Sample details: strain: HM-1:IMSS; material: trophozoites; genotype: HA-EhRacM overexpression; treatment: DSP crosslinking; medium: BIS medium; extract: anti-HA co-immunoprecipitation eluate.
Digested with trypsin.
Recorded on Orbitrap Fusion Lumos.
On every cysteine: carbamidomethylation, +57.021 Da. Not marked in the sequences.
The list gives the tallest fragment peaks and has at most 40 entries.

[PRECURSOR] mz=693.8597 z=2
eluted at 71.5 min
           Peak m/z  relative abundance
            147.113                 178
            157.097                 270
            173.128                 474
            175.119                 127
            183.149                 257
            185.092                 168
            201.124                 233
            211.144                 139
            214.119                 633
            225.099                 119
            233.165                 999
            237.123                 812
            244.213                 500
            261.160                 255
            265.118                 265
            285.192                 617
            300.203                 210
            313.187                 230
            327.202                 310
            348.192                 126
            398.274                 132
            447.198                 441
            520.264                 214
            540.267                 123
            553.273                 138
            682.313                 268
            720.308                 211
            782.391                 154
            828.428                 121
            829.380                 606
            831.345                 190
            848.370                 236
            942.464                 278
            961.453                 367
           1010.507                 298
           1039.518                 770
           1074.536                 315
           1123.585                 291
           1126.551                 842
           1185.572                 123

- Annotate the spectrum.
  y1 +R 175.12; y4 +QYS 553.27; y5 +E 682.31; y6 +F 829.38; y7 +L 942.46; y8 +P 1039.52; y8(2+) 520.26; y9 +S 1126.55; b2 +FI 261.16; b3 +S 348.19; a2 233.17

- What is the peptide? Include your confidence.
  FISPLFEQYSR
Assignment confidence: secure, 99%
Not ruled out: none

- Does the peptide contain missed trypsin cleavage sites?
  No.